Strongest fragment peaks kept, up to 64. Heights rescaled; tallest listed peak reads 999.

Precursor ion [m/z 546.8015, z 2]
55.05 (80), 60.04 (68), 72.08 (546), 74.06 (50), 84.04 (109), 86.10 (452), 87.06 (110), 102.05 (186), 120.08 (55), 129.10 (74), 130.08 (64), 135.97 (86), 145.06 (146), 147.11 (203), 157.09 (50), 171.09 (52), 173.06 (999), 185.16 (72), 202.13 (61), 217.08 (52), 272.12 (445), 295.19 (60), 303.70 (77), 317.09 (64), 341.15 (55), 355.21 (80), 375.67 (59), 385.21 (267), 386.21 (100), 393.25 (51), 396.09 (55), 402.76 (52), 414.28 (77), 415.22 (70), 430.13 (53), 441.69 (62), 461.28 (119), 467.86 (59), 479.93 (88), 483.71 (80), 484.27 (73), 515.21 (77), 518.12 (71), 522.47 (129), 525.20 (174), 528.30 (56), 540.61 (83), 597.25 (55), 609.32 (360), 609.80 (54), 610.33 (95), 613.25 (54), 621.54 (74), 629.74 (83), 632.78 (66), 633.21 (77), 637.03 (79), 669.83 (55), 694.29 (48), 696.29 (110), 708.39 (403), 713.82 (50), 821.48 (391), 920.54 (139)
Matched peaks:
60.04  Imm-S
72.08  Imm-V
86.10  Imm-L/I
102.05  Imm-E
129.10  y1-H2O
130.08  y1-NH3
145.06  a1
173.06  b1
217.08  int(SE)
272.12  b2
385.21  b3
393.25  y3
415.22  int(VSEV)
484.27  b4
609.32  y5
708.39  y6
821.48  y7
920.54  y8
Ranked matches:
* [+43.0058]-EVIVSEVFK 0.90
Mods: carbamylation on the N-terminus | Chemical formula: C50H81N11O16 | Theoretical neutral mass: 1091.5863 Da | Matched intensity: 57% | Bonds covered: 5 of 8 | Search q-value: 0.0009 | Protein: ABC transporter substrate-binding protein (dppA, I3R0P6) | Position in protein: 372-380 | Taxon: Haloferax mediterranei | Residues the ladder does not order: S5-E6, V7-K9

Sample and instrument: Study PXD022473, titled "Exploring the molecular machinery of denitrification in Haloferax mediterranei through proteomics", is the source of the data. Organism of origin: Haloferax mediterranei ATCC 33500. Conditions of this sample: strain: R-4 (ATCC 33500); material: membrane fraction (detergent micelles); genotype: wild type; treatment: anaerobic with 50 mM nitrate (denitrifying); time: 6 days anaerobic incubation; medium: 20% salt water with 0.5% yeast extract; extract: Triton X-100 solubilised membrane proteins; method: reversed-phase peptide LC, positive ESI QTOF, Auto MS/MS. Protease for the digest: trypsin. Fragmentation | CID.